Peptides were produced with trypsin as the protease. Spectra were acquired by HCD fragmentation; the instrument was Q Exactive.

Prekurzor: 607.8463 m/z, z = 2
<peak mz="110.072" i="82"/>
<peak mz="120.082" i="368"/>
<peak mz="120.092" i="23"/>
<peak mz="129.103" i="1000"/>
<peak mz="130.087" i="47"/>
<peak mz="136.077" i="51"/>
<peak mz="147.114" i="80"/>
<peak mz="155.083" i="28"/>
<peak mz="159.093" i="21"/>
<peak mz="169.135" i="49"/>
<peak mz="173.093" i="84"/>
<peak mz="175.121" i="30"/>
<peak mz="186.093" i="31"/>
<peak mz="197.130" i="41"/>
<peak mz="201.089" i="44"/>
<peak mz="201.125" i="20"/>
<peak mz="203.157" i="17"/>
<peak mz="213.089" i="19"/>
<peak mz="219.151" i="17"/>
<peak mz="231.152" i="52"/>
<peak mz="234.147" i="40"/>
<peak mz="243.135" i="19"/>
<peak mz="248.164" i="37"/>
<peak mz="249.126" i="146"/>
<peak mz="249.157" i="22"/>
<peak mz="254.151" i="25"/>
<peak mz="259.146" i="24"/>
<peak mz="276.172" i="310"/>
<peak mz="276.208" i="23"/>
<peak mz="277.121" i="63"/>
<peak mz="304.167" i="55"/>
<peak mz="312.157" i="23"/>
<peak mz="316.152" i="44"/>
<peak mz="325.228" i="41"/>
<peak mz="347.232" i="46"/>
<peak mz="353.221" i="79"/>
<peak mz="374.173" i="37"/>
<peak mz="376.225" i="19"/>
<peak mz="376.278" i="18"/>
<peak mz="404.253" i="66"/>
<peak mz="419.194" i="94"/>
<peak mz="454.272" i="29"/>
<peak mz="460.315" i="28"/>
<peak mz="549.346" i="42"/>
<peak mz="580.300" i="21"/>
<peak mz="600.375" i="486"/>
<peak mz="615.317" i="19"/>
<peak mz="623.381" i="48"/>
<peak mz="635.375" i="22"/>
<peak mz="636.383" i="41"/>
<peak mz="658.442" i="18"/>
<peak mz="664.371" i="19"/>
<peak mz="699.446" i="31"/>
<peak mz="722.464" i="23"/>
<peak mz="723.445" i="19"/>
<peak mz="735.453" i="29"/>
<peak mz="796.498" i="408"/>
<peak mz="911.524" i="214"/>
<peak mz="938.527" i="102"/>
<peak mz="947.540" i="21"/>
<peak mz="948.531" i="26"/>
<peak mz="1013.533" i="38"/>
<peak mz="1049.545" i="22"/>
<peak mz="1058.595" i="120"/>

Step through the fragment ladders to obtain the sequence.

Precursor record: m/z 607.8463 | charge 2+ | neutral mass 1213.678 Da.

y fragments, read from the C-terminus, starting with one water and one proton (19.018):
y1 147.114: +128.096 = K
y2 248.164: +101.050 = T
y3 347.232: +99.068 = V
y4 404.253: +57.021 = G
y6 600.375: +196.122 = a gap that may be P + V (this step gives no order)
y7 699.446: +99.071 = V
y8 796.498: +97.052 = P
y9 911.524: +115.026 = D
y10 1058.595: +147.071 = F
Remaining mass between the last y ion and MH+: 156.09 = V with the terminal +57.02

Reading the b ions from the N-terminus, with a proton (1.007) as the start:
b2 304.167: +303.160 = a gap that may be F + R (this step gives no order)
b3 419.194: +115.027 = D
b5 615.317: +196.123 = a gap that may be P + V (this step gives no order)

Sequence with mass gaps: [+57.0215]-VFDPV{196.122}GVTK.

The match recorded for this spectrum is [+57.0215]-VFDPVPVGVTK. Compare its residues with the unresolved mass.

- PV: calculated 196.121, observed 196.122
Calculated mass 1213.671 Da; observed 1213.678 Da.

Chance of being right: 90%
Ion assignments: 147.114 -> y1 +K | 248.164 -> y2 +T | 347.232 -> y3 +V | 404.253 -> y4 +G | 600.375 -> y6 +PV | 699.446 -> y7 +V | 796.498 -> y8 +P | 911.524 -> y9 +D | 1058.595 -> y10 +F | 304.167 -> b2 +[+57.0215]-VF | 419.194 -> b3 +D | 615.317 -> b5 +PV | 130.087 -> y1-17 | 129.103 -> a1 | 276.172 -> a2 | 169.135 -> internal PV-28 | 197.130 -> internal PV | 201.125 -> internal VT | 213.089 -> internal DP | 254.151 -> internal PVG | 312.157 -> internal DPV | 353.221 -> internal VPVG | 454.272 -> internal PVGVT | 549.346 -> internal PVPVGV | 120.082 -> F immonium